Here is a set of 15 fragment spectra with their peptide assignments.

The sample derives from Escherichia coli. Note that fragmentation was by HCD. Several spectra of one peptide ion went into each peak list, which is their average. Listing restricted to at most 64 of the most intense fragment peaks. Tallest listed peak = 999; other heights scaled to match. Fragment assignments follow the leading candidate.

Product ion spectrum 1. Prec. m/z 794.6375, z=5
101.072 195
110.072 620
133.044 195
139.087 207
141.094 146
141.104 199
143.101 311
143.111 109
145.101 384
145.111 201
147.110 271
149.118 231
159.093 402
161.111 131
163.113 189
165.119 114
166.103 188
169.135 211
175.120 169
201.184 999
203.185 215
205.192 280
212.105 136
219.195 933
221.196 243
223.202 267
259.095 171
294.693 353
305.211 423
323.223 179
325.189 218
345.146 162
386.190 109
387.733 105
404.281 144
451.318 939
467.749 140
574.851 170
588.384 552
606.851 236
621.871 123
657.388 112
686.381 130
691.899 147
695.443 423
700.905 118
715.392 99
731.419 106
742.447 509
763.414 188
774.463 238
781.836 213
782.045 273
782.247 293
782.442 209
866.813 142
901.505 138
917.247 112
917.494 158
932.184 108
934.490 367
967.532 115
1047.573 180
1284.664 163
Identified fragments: [(451.318, "y1 +K[+304.2054]"), (588.384, "y2 +H"), (294.693, "y2++"), (774.463, "y3 +W"), (387.733, "y3++"), (934.490, "y4 +C[+57.0215]"), (467.749, "y4++"), (1047.573, "y5 +I"), (686.381, "y8++ +PVQ"), (606.851, "b6++"), (763.414, "b9++ +PTD"), (866.813, "b16+++"), (932.184, "b18+++ +PV"), (781.836, "prec-CH4SO^5"), (325.189, "internal PNL"), (101.072, "imm. Q"), (110.072, "imm. H"), (133.044, "imm. C(cam)"), (159.093, "imm. W"), (305.211, "intact tag"), (782.045, "prec-CH4SO^5 isotope"), (782.247, "prec-CH4SO^5 2nd isotope"), (782.442, "prec-CH4SO^5 3rd isotope")]
Rank 1: [+304.2054]-M[+15.9949]EAAGK[+304.2054]PTDK[+304.2054]PNLVC[+57.0215]GPVQIC[+57.0215]WHK[+304.2054] [0.90]
Modifications: an iTRAQ 8-plex tag on the N-terminus, oxidation on M1, an iTRAQ 8-plex tag on K6, an iTRAQ 8-plex tag on K10, carbamidomethylation on C15, carbamidomethylation on C21 and an iTRAQ 8-plex tag on K24 | Elemental formula: C147[13C]28H286N46[15N]4O47S3

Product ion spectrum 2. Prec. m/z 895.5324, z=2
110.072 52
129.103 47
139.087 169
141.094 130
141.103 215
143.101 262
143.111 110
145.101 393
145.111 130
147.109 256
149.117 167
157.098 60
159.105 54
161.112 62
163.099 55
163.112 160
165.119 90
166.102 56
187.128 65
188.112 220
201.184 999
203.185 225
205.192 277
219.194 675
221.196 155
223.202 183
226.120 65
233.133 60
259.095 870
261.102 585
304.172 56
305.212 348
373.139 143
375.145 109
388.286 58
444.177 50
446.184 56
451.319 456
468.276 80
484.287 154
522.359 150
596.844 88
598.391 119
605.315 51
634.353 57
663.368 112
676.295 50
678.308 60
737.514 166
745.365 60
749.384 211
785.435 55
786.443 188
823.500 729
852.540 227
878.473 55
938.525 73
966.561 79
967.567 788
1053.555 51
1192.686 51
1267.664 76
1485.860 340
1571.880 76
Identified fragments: [(451.319, "y1 +K[+304.2054]"), (598.391, "y2 +F"), (823.500, "y4 +PQ"), (938.525, "y5 +D"), (1053.555, "y6 +D"), (737.514, "b1 +[+304.2054]-K[+304.2054]"), (852.540, "b2 +D"), (967.567, "b3 +D"), (1192.686, "b5 +PQ"), (596.844, "b5++"), (305.212, "intact tag")]
Rank 1: [+304.2054]-K[+304.2054]DDPQFK[+304.2054] [0.99]
Modifications: an iTRAQ 8-plex tag on the N-terminus, an iTRAQ 8-plex tag on K1 and an iTRAQ 8-plex tag on K7 | Elemental formula: C60[13C]21H132N19[15N]3O22

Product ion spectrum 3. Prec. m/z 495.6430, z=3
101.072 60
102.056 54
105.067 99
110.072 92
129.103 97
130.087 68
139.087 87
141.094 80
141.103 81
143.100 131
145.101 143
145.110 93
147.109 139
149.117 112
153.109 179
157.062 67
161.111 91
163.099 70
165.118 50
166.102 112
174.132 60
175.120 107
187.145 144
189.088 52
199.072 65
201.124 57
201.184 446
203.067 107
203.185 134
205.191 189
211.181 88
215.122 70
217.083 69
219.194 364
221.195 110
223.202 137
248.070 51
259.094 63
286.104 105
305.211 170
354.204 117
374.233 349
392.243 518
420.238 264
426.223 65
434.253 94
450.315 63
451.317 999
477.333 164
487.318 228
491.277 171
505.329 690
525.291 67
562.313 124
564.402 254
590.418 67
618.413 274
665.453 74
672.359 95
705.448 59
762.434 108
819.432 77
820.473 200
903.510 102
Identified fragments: [(451.317, "y1 +K[+304.2054]"), (564.402, "y2 +L"), (665.453, "y3 +T"), (434.253, "y5++ +SD"), (392.243, "b1 +[+304.2054]-S"), (505.329, "b2 +L"), (618.413, "b3 +L"), (705.448, "b4 +S"), (820.473, "b5 +D"), (487.318, "b2-H2O"), (903.510, "b6-H2O"), (477.333, "a2"), (590.418, "a3"), (305.211, "intact tag")]
Rank 1: [+304.2054]-SLLSDTLK[+304.2054] [0.99]
Modifications: an iTRAQ 8-plex tag on the N-terminus and an iTRAQ 8-plex tag on K8 | Elemental formula: C52[13C]14H117N15[15N]2O20

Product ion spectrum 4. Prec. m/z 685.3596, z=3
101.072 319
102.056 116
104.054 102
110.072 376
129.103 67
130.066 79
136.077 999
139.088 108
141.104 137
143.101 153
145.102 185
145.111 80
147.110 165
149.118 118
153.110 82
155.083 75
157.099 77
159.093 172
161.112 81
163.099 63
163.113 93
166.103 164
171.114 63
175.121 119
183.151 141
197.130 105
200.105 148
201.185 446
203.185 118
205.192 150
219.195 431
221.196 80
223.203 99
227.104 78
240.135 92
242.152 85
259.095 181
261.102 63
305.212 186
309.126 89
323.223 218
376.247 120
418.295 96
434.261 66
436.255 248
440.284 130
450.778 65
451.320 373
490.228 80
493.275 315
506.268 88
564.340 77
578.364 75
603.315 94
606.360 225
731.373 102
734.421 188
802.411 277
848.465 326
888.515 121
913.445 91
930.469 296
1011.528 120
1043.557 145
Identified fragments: [(490.228, "y4"), (603.315, "y5 +I"), (731.373, "y6 +Q"), (802.411, "y7 +A"), (930.469, "y8 +Q"), (1043.557, "y9 +L"), (436.255, "b1 +[+304.2054]-M"), (493.275, "b2 +G"), (606.360, "b3 +L"), (734.421, "b4 +Q"), (848.465, "b5 +N"), (1011.528, "b6 +Y"), (913.445, "y8-NH3"), (578.364, "a3"), (101.072, "imm. Q"), (102.056, "imm. E"), (104.054, "imm. M"), (136.077, "imm. Y"), (305.212, "intact tag")]
Rank 1: [+304.2054]-MGLQNYLQAQIREEG [0.99]
Modifications: an iTRAQ 8-plex tag on the N-terminus | Elemental formula: C81[13C]7H144N25[15N]O28S

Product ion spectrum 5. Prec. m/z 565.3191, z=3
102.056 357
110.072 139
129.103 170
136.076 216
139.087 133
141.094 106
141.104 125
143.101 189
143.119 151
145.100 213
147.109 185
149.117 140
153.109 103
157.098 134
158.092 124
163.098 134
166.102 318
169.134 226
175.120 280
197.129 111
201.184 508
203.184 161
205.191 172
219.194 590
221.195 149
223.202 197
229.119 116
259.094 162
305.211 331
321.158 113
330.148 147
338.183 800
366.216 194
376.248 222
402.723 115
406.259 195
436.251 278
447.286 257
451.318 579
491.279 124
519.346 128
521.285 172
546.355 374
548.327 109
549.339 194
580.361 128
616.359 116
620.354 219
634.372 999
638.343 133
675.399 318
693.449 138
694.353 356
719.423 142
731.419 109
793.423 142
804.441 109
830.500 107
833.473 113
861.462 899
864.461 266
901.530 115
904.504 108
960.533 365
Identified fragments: [(175.120, "y1 +R"), (338.183, "y2 +Y"), (694.353, "y6"), (793.423, "y7 +V"), (864.461, "y8 +A"), (406.259, "b1 +[+304.2054]-T"), (519.346, "b2 +L"), (634.372, "b3 +D"), (731.419, "b4 +P"), (830.500, "b5 +V"), (901.530, "b6 +A"), (158.092, "y1-NH3"), (321.158, "y2-NH3"), (616.359, "b3-H2O"), (136.076, "imm. Y"), (305.211, "intact tag")]
Rank 1: [+304.2054]-TLDPVAVGALDYR [0.99]
Modifications: an iTRAQ 8-plex tag on the N-terminus | Elemental formula: C69[13C]7H124N19[15N]O23

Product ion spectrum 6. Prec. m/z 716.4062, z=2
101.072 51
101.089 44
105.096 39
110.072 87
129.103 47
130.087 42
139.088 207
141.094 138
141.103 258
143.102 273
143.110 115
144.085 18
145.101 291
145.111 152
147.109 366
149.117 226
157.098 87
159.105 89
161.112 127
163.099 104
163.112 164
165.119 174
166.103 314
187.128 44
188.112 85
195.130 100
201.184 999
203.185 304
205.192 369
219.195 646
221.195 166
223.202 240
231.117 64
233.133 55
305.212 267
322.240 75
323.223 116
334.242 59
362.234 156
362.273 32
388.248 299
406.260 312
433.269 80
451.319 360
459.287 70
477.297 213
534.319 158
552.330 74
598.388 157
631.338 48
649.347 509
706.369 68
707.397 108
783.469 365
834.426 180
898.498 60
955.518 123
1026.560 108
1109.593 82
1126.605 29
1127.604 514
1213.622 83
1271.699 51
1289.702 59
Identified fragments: [(451.319, "y1 +K[+304.2054]"), (598.388, "y2 +F"), (783.469, "y4 +GQ"), (898.498, "y5 +N[+0.9840]"), (955.518, "y6 +G"), (1026.560, "y7 +A"), (406.260, "b1 +[+304.2054]-T"), (477.297, "b2 +A"), (534.319, "b3 +G"), (649.347, "b4 +N[+0.9840]"), (706.369, "b5 +G"), (834.426, "b6 +Q"), (459.287, "b2-H2O"), (631.338, "b4-H2O"), (707.397, "prec-H2O++"), (101.072, "imm. Q"), (305.212, "intact tag")]
Rank 1: [+304.2054]-TAGN[+0.9840]GQFK[+304.2054] [0.99]
Modifications: an iTRAQ 8-plex tag on the N-terminus, deamidation on N4 and an iTRAQ 8-plex tag on K8 | Elemental formula: C49[13C]14H102N16[15N]2O19

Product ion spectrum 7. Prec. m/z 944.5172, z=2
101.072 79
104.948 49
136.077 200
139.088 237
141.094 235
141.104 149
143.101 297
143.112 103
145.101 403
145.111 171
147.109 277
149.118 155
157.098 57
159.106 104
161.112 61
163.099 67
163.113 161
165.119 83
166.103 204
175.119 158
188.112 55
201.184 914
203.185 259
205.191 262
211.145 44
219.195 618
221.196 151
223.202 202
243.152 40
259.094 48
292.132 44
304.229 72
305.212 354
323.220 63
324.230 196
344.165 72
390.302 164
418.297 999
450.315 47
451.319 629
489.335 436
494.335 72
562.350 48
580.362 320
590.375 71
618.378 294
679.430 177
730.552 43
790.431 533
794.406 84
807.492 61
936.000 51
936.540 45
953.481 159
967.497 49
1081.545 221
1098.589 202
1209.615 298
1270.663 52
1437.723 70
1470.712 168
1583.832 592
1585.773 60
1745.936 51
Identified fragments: [(451.319, "y1 +K[+304.2054]"), (580.362, "y2 +E"), (679.430, "y3 +V"), (807.492, "y4 +Q"), (1270.663, "y8"), (418.297, "b1 +[+304.2054]-L"), (489.335, "b2 +A"), (618.378, "b3 +E"), (790.431, "b5 +GD"), (953.481, "b6 +Y"), (1081.545, "b7 +Q"), (1209.615, "b8 +Q"), (1437.723, "b10 +VE"), (562.350, "y2-H2O"), (390.302, "a1"), (590.375, "a3"), (936.000, "prec-NH3++"), (292.132, "internal YQ"), (101.072, "imm. Q"), (136.077, "imm. Y"), (305.212, "intact tag")]
Rank 1: [+304.2054]-LAEGDYQQVEK[+304.2054] [0.99]
Modifications: an iTRAQ 8-plex tag on the N-terminus and an iTRAQ 8-plex tag on K11 | Elemental formula: C69[13C]14H134N20[15N]2O27

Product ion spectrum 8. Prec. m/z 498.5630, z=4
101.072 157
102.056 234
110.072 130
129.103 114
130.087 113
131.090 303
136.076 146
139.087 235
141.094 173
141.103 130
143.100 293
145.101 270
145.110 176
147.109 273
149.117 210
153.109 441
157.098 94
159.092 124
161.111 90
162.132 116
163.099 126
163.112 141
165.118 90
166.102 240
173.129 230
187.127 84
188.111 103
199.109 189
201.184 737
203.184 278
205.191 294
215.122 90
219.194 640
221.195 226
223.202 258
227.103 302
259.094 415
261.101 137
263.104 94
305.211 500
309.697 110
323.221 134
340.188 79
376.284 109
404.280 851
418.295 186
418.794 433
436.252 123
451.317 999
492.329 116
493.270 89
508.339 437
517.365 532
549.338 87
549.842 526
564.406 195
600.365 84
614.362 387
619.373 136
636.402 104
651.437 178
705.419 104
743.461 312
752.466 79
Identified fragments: [(451.317, "y1 +K[+304.2054]"), (564.406, "y2 +L"), (651.437, "y3 +S"), (404.280, "b1 +[+304.2054]-V"), (418.794, "b2++ +K[+304.2054]"), (492.329, "b3++ +F"), (549.842, "b4++ +D"), (614.362, "b5++ +E"), (705.419, "b7-H2O++"), (376.284, "a1"), (102.056, "imm. E"), (305.211, "intact tag")]
Rank 1: [+304.2054]-VK[+304.2054]FDELSLK[+304.2054] [0.99]
Modifications: an iTRAQ 8-plex tag on the N-terminus, an iTRAQ 8-plex tag on K2 and an iTRAQ 8-plex tag on K9 | Elemental formula: C71[13C]21H155N20[15N]3O24

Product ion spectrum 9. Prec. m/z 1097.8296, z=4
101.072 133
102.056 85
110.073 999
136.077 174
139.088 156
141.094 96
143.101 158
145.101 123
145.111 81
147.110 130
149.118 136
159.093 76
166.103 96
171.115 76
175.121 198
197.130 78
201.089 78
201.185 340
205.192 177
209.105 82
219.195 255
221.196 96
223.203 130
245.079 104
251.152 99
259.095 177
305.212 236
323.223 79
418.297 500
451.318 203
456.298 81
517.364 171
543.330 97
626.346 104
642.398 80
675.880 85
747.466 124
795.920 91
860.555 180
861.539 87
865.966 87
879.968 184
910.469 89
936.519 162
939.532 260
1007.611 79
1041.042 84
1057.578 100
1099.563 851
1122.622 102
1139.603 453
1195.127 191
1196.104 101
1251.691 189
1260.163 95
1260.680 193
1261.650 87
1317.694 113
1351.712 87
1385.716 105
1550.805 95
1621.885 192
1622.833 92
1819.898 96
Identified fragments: [(418.297, "b1 +[+304.2054]-I"), (517.364, "b2 +V"), (747.466, "b4 +TE"), (860.555, "b5 +I"), (1007.611, "b6 +F"), (1122.622, "b7 +D"), (1251.691, "b8 +E"), (1550.805, "b11 +VAE"), (1621.885, "b12 +A"), (879.968, "b13++ +H"), (936.519, "b14++ +L"), (1622.833, "b26-NH3++"), (101.072, "imm. Q"), (102.056, "imm. E"), (110.073, "imm. H"), (136.077, "imm. Y"), (305.212, "intact tag")]
Rank 1: [+304.2054]-IVTEIFDEVAEAHLIQPTFITEYPAEVSPLARRN[+0.9840]DV [0.90]
Modifications: an iTRAQ 8-plex tag on the N-terminus and deamidation on N34 | Elemental formula: C192[13C]7H311N48[15N]O62

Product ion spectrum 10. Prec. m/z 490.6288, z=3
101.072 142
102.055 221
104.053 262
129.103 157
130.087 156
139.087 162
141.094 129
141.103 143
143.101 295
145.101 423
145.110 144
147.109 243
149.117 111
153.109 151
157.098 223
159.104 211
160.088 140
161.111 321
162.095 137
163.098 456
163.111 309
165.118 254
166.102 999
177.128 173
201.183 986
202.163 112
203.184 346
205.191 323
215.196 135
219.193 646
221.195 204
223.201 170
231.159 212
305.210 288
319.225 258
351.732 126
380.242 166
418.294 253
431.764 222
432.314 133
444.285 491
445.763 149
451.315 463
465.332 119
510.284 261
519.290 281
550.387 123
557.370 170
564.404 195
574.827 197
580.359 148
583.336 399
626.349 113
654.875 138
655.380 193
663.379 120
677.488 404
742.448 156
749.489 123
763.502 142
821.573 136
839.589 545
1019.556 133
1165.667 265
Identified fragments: [(451.315, "y1 +K[+304.2054]"), (580.359, "y2 +E"), (231.159, "b1++ +[+304.2054]-R"), (351.732, "b3++ +IQ"), (380.242, "b4++ +G"), (445.763, "b5++ +M"), (1019.556, "b6 +E"), (510.284, "b6++"), (557.370, "b2-NH3"), (742.448, "b4-NH3"), (101.072, "imm. Q"), (102.055, "imm. E"), (104.053, "imm. M"), (305.210, "intact tag")]
Rank 1: [+304.2054]-RIQGMEK[+304.2054] [0.90]
Modifications: an iTRAQ 8-plex tag on the N-terminus and an iTRAQ 8-plex tag on K7 | Elemental formula: C49[13C]14H112N18[15N]2O17S

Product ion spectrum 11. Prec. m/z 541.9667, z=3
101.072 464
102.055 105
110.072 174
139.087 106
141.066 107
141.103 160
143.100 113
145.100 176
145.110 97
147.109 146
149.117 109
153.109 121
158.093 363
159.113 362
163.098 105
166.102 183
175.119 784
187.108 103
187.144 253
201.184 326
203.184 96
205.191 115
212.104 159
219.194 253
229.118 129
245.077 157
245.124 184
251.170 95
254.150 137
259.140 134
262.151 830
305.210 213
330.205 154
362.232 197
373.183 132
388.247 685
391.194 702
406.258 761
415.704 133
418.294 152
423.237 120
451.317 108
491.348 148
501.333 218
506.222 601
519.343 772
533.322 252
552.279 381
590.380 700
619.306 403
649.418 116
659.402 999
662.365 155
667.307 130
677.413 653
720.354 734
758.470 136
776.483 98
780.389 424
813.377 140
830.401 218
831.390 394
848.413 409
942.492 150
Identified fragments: [(175.119, "y1 +R"), (262.151, "y2 +S"), (391.194, "y3 +E"), (506.222, "y4 +D"), (619.306, "y5 +L"), (720.354, "y6 +T"), (848.413, "y7 +Q"), (406.258, "b1 +[+304.2054]-T"), (519.343, "b2 +L"), (590.380, "b3 +A"), (677.413, "b4 +S"), (776.483, "b5 +V"), (158.093, "y1-NH3"), (245.124, "y2-NH3"), (373.183, "y3-H2O"), (830.401, "y7-H2O"), (831.390, "y7-NH3"), (415.704, "y7-H2O++"), (501.333, "b2-H2O"), (659.402, "b4-H2O"), (758.470, "b5-H2O"), (491.348, "a2"), (649.418, "a4"), (159.113, "internal SV-CO"), (187.108, "internal SV"), (229.118, "internal LD"), (245.077, "internal DE"), (101.072, "imm. Q"), (102.055, "imm. E"), (305.210, "intact tag")]
Rank 1: [+304.2054]-TLASVQTLDESR [0.99]
Modifications: an iTRAQ 8-plex tag on the N-terminus | Elemental formula: C61[13C]7H118N19[15N]O25

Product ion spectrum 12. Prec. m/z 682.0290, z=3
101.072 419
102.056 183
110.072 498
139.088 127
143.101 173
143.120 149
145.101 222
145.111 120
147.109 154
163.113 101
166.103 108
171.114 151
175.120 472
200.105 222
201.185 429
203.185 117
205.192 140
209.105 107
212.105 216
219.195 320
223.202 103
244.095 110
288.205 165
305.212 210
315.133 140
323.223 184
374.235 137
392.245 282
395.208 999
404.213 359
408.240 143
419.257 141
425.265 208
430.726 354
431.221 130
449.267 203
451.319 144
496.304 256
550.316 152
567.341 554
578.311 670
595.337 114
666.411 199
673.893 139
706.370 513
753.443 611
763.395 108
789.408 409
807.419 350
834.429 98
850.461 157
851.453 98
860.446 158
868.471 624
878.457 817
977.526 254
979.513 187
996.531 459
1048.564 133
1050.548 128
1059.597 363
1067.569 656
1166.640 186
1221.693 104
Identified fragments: [(175.120, "y1 +R"), (288.205, "y2 +L"), (425.265, "y3 +H"), (496.304, "y4 +A"), (567.341, "y5 +A"), (666.411, "y6 +V"), (753.443, "y7 +S"), (868.471, "y8 +D"), (996.531, "y9 +Q"), (1067.569, "y10 +A"), (1166.640, "y11 +V"), (392.245, "b1 +[+304.2054]-S"), (449.267, "b2 +G"), (578.311, "b3 +E"), (706.370, "b4 +Q"), (807.419, "b5 +T"), (878.457, "b6 +A"), (977.526, "b7 +V"), (1048.564, "b8 +A"), (408.240, "y3-NH3"), (850.461, "y8-H2O"), (851.453, "y8-NH3"), (979.513, "y9-NH3"), (1050.548, "y10-NH3"), (789.408, "b5-H2O"), (860.446, "b6-H2O"), (550.316, "a3"), (143.120, "internal AV-CO"), (171.114, "internal AV"), (200.105, "internal AQ"), (209.105, "internal AH"), (244.095, "internal QD"), (315.133, "internal GEQ"), (101.072, "imm. Q"), (102.056, "imm. E"), (110.072, "imm. H"), (305.212, "intact tag")]
Rank 1: [+304.2054]-SGEQTAVAQDSVAAHLR [0.99]
Modifications: an iTRAQ 8-plex tag on the N-terminus | Elemental formula: C78[13C]7H142N27[15N]O30

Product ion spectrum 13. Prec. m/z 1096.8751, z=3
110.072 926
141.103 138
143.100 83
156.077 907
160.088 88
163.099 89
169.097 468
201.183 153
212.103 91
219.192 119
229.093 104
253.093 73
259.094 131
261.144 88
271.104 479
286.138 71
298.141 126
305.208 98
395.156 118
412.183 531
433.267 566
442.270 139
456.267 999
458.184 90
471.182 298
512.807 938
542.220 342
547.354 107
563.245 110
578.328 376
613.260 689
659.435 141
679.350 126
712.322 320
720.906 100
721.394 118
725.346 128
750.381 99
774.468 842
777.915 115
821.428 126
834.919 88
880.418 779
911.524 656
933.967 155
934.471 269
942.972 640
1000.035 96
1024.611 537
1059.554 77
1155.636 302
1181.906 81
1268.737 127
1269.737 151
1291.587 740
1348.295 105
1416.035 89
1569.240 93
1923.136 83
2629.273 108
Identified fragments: [(156.077, "y1 +H"), (271.104, "y2 +D"), (471.182, "y4 +AE"), (542.220, "y5 +A"), (613.260, "y6 +A"), (712.322, "y7 +V"), (880.418, "y9 +PA"), (1291.587, "y13"), (433.267, "b1 +[+304.2054]-Q"), (659.435, "b3 +IL"), (774.468, "b4 +D"), (911.524, "b5 +H"), (456.267, "b5++"), (1024.611, "b6 +I"), (512.807, "b6++"), (1155.636, "b7 +M"), (578.328, "b7++"), (1268.737, "b8 +L"), (720.906, "b10++ +GD"), (777.915, "b11++ +N"), (942.972, "b14++ +NTD"), (253.093, "y2-H2O"), (933.967, "b14-H2O++"), (934.471, "b14-NH3++"), (141.103, "internal PA-CO"), (169.097, "internal PA"), (212.103, "internal NP"), (229.093, "internal NN"), (286.138, "internal LGD"), (298.141, "internal PAE"), (412.183, "internal PAEN"), (110.072, "imm. H"), (305.208, "intact tag"), (1269.737, "b8 isotope")]
Rank 1: [+304.2054]-QILDHIMLGDNNTDLPAENPAVAAAEDH [0.99]
Modifications: an iTRAQ 8-plex tag on the N-terminus | Elemental formula: C133[13C]7H222N39[15N]O49S

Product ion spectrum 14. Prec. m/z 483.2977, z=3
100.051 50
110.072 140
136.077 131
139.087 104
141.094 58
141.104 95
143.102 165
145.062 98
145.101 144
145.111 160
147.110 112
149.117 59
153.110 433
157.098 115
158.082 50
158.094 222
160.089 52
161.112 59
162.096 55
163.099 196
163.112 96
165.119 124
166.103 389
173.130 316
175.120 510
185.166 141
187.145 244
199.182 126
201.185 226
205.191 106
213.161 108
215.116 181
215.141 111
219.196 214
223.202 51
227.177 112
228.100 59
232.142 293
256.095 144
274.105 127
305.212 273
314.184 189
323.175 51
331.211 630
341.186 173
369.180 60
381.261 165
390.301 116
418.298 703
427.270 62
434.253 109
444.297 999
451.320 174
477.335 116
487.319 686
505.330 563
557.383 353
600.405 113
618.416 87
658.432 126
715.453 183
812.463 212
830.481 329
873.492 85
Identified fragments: [(175.120, "y1 +R"), (232.142, "y2 +G"), (331.211, "y3 +V"), (444.297, "y4 +I"), (557.383, "y5 +I"), (658.432, "y6 +T"), (715.453, "y7 +G"), (830.481, "y8 +N[+0.9840]"), (418.298, "b1 +[+304.2054]-L"), (505.330, "b2 +S"), (618.416, "b3 +L"), (158.094, "y1-NH3"), (215.116, "y2-NH3"), (314.184, "y3-NH3"), (427.270, "y4-NH3"), (812.463, "y8-H2O"), (487.319, "b2-H2O"), (600.405, "b3-H2O"), (390.301, "a1"), (477.335, "a2"), (157.098, "internal VG"), (185.166, "internal IV-CO"), (187.145, "internal TI-CO"), (199.182, "internal II-CO"), (213.161, "internal IV"), (215.141, "internal TI"), (227.177, "internal II"), (256.095, "internal N[+0.9840]GT-H2O"), (274.105, "internal N[+0.9840]GT"), (305.212, "intact tag")]
Rank 1: [+304.2054]-LSLN[+0.9840]GTIIVGR [0.99]
Modifications: an iTRAQ 8-plex tag on the N-terminus and deamidation on N4 | Elemental formula: C57[13C]7H114N17[15N]O19

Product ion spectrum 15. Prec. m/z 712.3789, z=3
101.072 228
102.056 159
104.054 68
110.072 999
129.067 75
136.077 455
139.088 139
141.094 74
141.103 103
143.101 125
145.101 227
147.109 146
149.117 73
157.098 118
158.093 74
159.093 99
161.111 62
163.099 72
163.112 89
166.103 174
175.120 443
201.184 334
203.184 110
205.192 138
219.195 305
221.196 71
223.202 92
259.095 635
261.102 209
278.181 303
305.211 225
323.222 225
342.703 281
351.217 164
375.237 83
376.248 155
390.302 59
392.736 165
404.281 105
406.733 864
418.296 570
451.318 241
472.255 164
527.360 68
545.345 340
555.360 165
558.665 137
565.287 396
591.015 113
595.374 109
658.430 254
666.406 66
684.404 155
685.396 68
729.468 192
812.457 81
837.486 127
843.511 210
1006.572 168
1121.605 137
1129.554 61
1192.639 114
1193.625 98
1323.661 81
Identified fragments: [(175.120, "y1 +R"), (375.237, "y3 +TV"), (545.345, "y5 +GI"), (658.430, "y6 +L"), (729.468, "y7 +A"), (843.511, "y8 +N"), (1006.572, "y9 +Y"), (1121.605, "y10 +D"), (1192.639, "y11 +A"), (1323.661, "y12 +M"), (418.296, "b1 +[+304.2054]-L"), (555.360, "b2 +H"), (278.181, "b2++"), (684.404, "b3 +E"), (342.703, "b3++"), (812.457, "b4 +Q"), (406.733, "b4++"), (472.255, "b5++ +M"), (1129.554, "b7 +AD"), (565.287, "b7++"), (158.093, "y1-NH3"), (390.302, "a1"), (527.360, "a2"), (101.072, "imm. Q"), (102.056, "imm. E"), (104.054, "imm. M"), (110.072, "imm. H"), (136.077, "imm. Y"), (305.211, "intact tag"), (685.396, "b3 isotope"), (1193.625, "y11 isotope")]
Rank 1: [+304.2054]-LHEQMADYNALGITVR [0.99]
Modifications: an iTRAQ 8-plex tag on the N-terminus | Elemental formula: C86[13C]7H151N26[15N]O28S